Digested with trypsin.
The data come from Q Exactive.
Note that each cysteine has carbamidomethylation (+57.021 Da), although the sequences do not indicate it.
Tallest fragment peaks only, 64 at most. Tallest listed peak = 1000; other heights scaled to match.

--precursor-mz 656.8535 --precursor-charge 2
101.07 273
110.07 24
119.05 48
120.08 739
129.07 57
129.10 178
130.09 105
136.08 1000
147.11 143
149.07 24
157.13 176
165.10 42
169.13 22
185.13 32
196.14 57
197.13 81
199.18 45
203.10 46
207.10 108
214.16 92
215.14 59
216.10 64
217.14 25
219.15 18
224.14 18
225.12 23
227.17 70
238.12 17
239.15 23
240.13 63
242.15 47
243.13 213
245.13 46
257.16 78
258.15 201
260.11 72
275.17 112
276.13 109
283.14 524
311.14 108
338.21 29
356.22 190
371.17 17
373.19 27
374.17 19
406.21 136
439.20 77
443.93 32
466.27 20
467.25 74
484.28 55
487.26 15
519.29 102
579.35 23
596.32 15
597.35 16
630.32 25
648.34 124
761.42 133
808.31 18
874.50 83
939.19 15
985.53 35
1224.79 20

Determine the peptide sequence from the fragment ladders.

The precursor has m/z 656.8535 and charge 2+, which gives a neutral mass of 1311.692 Da.

Reading the y ions from the C-terminus, with water plus a proton (19.018) as the start:
y1 147.11: +128.09 = K
y2 275.17: +128.06 = Q
y3 406.21: +131.04 = M
y4 519.29: +113.08 = L/I
y5 648.34: +129.05 = E
y6 761.42: +113.08 = L/I
y7 874.50: +113.08 = L/I
MH+ exceeds the last y ion by 438.20, corresponding to an unread stretch

b ions: N-terminus first, starting mass one proton (1.007):
b2 311.14: +310.13 = a gap that fits F + Y (order open)
b3 439.20: +128.06 = Q

Together the steps give {310.13}QLLELMQK, with each open stretch written as its mass. Each L may be isoleucine.

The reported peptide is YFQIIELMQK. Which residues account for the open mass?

The gap of 310.13 is YF, calculated 310.132.
Whole peptide: calculated 1311.690 Da, measured 1311.692.

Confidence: 99%
Annotation:
120.08,imm. F
129.10,y1-18
130.09,y1-17
136.08,imm. Y
147.11,y1
199.18,internal-II-28
214.16,internal-QI-28
215.14,internal-IE-28
217.14,internal-LM-28
225.12,internal-IE-18
227.17,internal-II
242.15,internal-QI
243.13,internal-IE
245.13,internal-LM
257.16,y2-18
258.15,y2-17
260.11,internal-MQ
275.17,y2
276.13,internal-FQ
283.14,a2
311.14,b2
338.21,internal-IIE-18
356.22,internal-IIE
373.19,internal-LMQ
374.17,internal-ELM
406.21,y3
439.20,b3
484.28,internal-QIIE
487.26,internal-IELM
519.29,y4
630.32,y5-18
648.34,y5
761.42,y6
874.50,y7
985.53,y8-17